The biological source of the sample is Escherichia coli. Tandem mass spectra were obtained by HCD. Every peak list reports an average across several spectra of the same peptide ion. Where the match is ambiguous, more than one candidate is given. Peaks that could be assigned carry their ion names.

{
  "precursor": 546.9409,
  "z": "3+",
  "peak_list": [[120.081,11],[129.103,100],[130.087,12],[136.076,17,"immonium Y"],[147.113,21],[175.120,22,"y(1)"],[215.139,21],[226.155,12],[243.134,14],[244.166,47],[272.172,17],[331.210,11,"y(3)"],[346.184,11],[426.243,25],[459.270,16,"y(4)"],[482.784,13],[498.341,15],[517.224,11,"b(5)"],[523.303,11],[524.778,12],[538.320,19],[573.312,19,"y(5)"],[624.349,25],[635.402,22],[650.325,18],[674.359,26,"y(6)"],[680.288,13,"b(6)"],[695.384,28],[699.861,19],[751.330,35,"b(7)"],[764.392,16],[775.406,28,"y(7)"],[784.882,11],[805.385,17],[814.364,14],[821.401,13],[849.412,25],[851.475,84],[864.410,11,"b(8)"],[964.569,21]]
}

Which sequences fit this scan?
KGSEN[Deamidated]YALTTNQGVR (99%)

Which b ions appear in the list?
b5, b6, b7 and b8.

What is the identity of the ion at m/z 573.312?
The peak at m/z 573.312 belongs to y(5), i.e. the last 5 residues (NQGVR), charge 1+.

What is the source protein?
Catalase HPII (katE, P21179), residues 73 to 87.

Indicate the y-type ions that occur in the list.
y1, y3, y4, y5, y6 and y7.